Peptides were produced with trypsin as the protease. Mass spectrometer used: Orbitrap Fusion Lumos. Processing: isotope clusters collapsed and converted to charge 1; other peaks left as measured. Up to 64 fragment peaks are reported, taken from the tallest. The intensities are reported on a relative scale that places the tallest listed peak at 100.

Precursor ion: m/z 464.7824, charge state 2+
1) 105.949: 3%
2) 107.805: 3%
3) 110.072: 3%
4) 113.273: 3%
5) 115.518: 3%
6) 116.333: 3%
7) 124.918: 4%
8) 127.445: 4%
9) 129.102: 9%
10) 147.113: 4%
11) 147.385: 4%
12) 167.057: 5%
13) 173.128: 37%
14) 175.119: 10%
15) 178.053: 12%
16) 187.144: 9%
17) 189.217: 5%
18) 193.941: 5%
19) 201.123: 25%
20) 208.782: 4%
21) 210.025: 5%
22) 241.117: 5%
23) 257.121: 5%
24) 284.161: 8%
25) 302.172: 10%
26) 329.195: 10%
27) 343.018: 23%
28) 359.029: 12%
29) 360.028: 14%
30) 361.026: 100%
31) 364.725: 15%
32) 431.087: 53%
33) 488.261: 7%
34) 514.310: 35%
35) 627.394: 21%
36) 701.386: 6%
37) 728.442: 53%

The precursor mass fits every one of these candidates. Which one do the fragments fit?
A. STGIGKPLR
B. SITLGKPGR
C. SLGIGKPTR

Answer: B, SITLGKPGR.

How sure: high
Explained peaks: 173.128 is a2, 175.119 is y1, 201.123 is b2, 284.161 is b3-H2O, 302.172 is b3, 329.195 is y3, 364.725 is y7(2+), 514.310 is y5, 627.394 is y6, 728.442 is y7